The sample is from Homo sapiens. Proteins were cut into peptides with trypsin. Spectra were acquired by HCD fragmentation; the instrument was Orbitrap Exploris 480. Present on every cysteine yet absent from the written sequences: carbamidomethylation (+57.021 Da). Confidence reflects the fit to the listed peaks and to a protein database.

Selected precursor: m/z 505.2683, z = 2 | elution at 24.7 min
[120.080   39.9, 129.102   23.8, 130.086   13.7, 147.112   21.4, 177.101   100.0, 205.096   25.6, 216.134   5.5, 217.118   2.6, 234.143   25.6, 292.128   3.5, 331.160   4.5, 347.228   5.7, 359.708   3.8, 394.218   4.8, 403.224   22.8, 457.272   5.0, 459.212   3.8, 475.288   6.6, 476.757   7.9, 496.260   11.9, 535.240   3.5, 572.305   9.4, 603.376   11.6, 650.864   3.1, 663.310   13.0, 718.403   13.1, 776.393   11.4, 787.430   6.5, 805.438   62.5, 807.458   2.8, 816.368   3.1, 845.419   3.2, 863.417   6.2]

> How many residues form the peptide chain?
9 residues.

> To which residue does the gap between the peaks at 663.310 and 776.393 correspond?
The peaks are 113.083 apart, matching leucine or isoleucine (L/I) with residue mass 113.084.

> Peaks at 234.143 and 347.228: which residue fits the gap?
The residue matching the gap of 113.085 is leucine or isoleucine (L/I), residue mass 113.084.

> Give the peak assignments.
120.080	imm F
129.102	y1-H2O
130.086	y1-NH3
147.112	y1
177.101	a2
205.096	b2
216.134	y2-H2O
217.118	y2-NH3
234.143	y2
292.128	b3
331.160	int(SDK)
347.228	y3
359.708	y6++
394.218	y7-H2O++
403.224	y7++
457.272	y4-H2O
475.288	y4
476.757	y8++
496.260	parent-H2O++
603.376	y5
663.310	b6
718.403	y6
776.393	b7
787.430	y7-H2O
805.438	y7
845.419	b8-H2O
863.417	b8

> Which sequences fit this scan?
GFSDKQISK (almost certain)

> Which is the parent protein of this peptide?
Carbamoyl-phosphate synthase [ammonia], mitochondrial (CPS1, P31327), residues 911 to 919.

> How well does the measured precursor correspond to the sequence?
The mass error is -1.9 ppm, as the calculated m/z is 505.2693.

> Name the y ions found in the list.
y1, y2, y3, y4, y5, y6, y7 and y8.